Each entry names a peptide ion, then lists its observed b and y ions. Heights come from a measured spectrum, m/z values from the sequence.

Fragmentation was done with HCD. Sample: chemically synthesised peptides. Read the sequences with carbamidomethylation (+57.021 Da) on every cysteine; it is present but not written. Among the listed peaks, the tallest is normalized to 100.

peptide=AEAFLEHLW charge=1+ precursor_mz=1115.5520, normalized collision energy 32
798.378;100 [b7]
455.240;57 [y3]
911.462;52 [b8]
272.124;47 [b3]
661.319;30 [b6]
419.193;29 [b4]
532.277;18 [b5]
584.283;15 [y4]
201.087;14 [b2]
318.181;13 [y2]
205.097;7 [y1]

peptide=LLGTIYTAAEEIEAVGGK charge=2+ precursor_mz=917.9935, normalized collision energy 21
1337.658;100 [y13]
261.156;64 [y3]
1174.595;62 [y12]
1002.510;54 [y10]
1073.547;45 [y11]
498.329;40 [b5]
385.245;37 [b4]
931.473;31 [y9]
1450.742;22 [y14]
560.304;18 [y6]
227.175;17 [b2]
431.261;17 [y5]
661.392;17 [b6]
802.430;16 [y8]
833.477;15 [b8]
360.224;13 [y4]
804.909;11 [y16^2]
1608.812;11 [y16]
762.440;10 [b7]
673.388;9 [y7]
904.514;9 [b9]
1574.831;8 [b15]
204.134;6 [y2]
284.197;6 [b3]
1162.599;6 [b11]
861.451;5 [y17^2]
1033.556;5 [b10]
669.333;4 [y13^2]
1275.683;4 [b12]
1404.726;4 [b13]
1475.763;4 [b14]
147.113;3 [y1]

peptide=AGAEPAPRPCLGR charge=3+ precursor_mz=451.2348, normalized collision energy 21
512.279;100 [y9^2]
640.830;11 [y12^2]
576.801;10 [y10^2]
612.319;9 [y11^2]
329.146;8 [b4]
200.103;7 [b3]
129.066;4 [b2]
428.235;3 [y7^2]
463.753;2 [y8^2]

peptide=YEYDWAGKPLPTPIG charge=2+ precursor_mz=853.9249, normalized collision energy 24
286.176;100 [y3]
879.530;61 [y9]
293.113;58 [b2]
950.567;54 [y10]
1421.674;40 [b12]
484.277;33 [y5]
1223.573;30 [b10]
1136.646;26 [y11]
828.320;24 [b6]
694.413;23 [y7]
571.203;22 [b4]
1251.673;22 [y12]
1414.737;20 [y13]
757.283;17 [b5]
456.177;11 [b3]
816.409;10 [b14^2]
822.508;10 [y8]
707.872;9 [y13^2]
1013.436;8 [b8]
885.341;5 [b7]
387.224;4 [y4]
759.867;4 [b13^2]
568.827;3 [y11^2]
711.340;3 [b12^2]
1110.489;2 [b9]
1320.626;2 [b11]
189.123;1 [y2]

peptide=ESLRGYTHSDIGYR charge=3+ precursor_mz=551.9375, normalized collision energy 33
710.347;100 [y6]
508.288;65 [y4]
807.400;44 [b7]
623.315;41 [y5]
573.762;34 [b10^2]
395.204;26 [y3]
424.206;24 [y7^2]
472.733;20 [b8^2]
175.119;14 [y1]
516.249;14 [b9^2]
706.352;14 [b6]
847.406;11 [y7]
658.815;7 [b12^2]
584.773;6 [y10^2]
762.881;5 [y13^2]
474.730;4 [y8^2]
486.267;3 [b4]
543.289;3 [b5]
556.262;3 [y9^2]
630.304;3 [b11^2]
719.365;3 [y12^2]
217.082;2 [b2]
338.182;2 [y2]
944.458;2 [b8]
948.453;2 [y8]
662.823;1 [y11^2]
740.347;1 [b13^2]